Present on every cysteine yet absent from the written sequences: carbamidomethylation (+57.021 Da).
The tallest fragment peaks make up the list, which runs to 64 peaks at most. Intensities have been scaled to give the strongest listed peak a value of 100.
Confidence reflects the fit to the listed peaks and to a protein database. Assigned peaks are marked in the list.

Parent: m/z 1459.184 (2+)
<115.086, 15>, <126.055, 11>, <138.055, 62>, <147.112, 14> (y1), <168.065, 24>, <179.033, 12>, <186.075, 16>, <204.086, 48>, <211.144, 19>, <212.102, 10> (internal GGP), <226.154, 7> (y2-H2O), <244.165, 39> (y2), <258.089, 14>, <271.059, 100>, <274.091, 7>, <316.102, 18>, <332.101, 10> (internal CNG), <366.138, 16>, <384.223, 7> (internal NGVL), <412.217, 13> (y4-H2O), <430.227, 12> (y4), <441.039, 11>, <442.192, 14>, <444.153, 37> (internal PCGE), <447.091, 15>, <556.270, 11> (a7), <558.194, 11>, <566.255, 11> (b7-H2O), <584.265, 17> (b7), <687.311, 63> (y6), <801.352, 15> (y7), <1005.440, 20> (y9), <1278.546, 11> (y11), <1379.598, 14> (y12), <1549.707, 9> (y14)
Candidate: GDSGGPLICNGVLQGITSWGFNPCGEPK
Certainty: highly likely
Elemental formula: C126H193N35O41S2; Intensity explained: 44%; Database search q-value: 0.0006; Stretches of unproven order: G1-L7, I8-Q14, G15-I16, S18-W19, G20-F21, P23-C24, G25-E26

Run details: Sampled organism(s): Rattus norvegicus. The sample: method: nanoLC-MS/MS, data-dependent acquisition, label-free. Protease for the digest: trypsin.